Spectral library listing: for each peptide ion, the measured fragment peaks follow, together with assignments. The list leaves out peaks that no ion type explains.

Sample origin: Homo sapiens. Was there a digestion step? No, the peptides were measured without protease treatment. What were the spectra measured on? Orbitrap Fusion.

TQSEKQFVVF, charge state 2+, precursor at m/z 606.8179
mz:166.0862; rel_int:7; annotation:y1
mz:230.1136; rel_int:7; annotation:b2
mz:265.1547; rel_int:10; annotation:y2
mz:473.2369; rel_int:2; annotation:int. QSEK
mz:503.2984; rel_int:2; annotation:int. KQFV
mz:684.3307; rel_int:2; annotation:b6-H2O
mz:702.3420; rel_int:6; annotation:b6
mz:821.4140; rel_int:2; annotation:a7
mz:849.4106; rel_int:9; annotation:b7
mz:930.4671; rel_int:2; annotation:b8-H2O
mz:948.4796; rel_int:45; annotation:b8
mz:983.5206; rel_int:8; annotation:y8
mz:1029.5366; rel_int:4; annotation:b9-H2O
mz:1047.5471; rel_int:38; annotation:b9
mz:1212.6248; rel_int:100; annotation:prec
Confidence: 99%

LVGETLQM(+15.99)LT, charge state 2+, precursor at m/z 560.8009
mz:86.0970; rel_int:77; annotation:immonium L/I
mz:101.0713; rel_int:7; annotation:immonium Q
mz:120.0664; rel_int:20; annotation:y1
mz:185.1661; rel_int:39; annotation:a2
mz:213.1615; rel_int:21; annotation:b2
mz:215.1406; rel_int:6; annotation:y2-H2O
mz:233.1513; rel_int:11; annotation:y2
mz:261.1286; rel_int:5; annotation:int. M(+15.99)L
mz:380.1885; rel_int:10; annotation:y3
mz:399.2266; rel_int:9; annotation:b4
mz:482.2618; rel_int:5; annotation:b5-H2O
mz:490.2357; rel_int:7; annotation:y4-H2O
mz:500.2762; rel_int:6; annotation:b5
mz:508.2488; rel_int:10; annotation:y4
mz:613.3605; rel_int:16; annotation:b6
mz:741.4198; rel_int:23; annotation:b7
mz:870.4480; rel_int:10; annotation:b8-H2O
mz:888.4564; rel_int:100; annotation:b8
mz:890.4342; rel_int:12; annotation:y8-H2O
mz:908.4495; rel_int:8; annotation:y8
mz:1001.5406; rel_int:62; annotation:b9
mz:1120.5957; rel_int:47; annotation:prec
Confidence: 99%

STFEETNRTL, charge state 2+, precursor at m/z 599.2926
mz:86.0943; rel_int:3; annotation:immonium L/I
mz:120.0808; rel_int:16; annotation:immonium F
mz:161.0920; rel_int:3; annotation:a2
mz:189.0872; rel_int:4; annotation:b2
mz:233.1498; rel_int:3; annotation:y2
mz:318.1452; rel_int:5; annotation:b3-H2O
mz:503.2934; rel_int:4; annotation:y4
mz:604.3419; rel_int:14; annotation:y5
mz:715.3705; rel_int:4; annotation:y6-H2O
mz:844.4156; rel_int:5; annotation:y7-H2O
mz:862.4266; rel_int:26; annotation:y7
mz:965.4337; rel_int:7; annotation:b8
mz:1009.4930; rel_int:27; annotation:y8
mz:1197.5812; rel_int:100; annotation:prec
Confidence: 99%

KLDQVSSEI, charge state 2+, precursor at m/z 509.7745
mz:84.0439; rel_int:11; annotation:immonium E-H2O
mz:84.0808; rel_int:22; annotation:immonium K-NH3
mz:86.0966; rel_int:63; annotation:immonium L/I
mz:102.0550; rel_int:10; annotation:immonium E
mz:132.1023; rel_int:35; annotation:y1
mz:243.1346; rel_int:11; annotation:y2-H2O
mz:435.2191; rel_int:11; annotation:b8-H2O++
mz:500.7726; rel_int:8; annotation:prec-H2O++
mz:584.3426; rel_int:24; annotation:b5
mz:671.3759; rel_int:12; annotation:b6
mz:740.3970; rel_int:11; annotation:b7-H2O
mz:758.4072; rel_int:15; annotation:b7
mz:869.4374; rel_int:5; annotation:b8-H2O
mz:887.4502; rel_int:100; annotation:b8
Confidence: 85%
Other candidates: EVNKLSSEL, 10%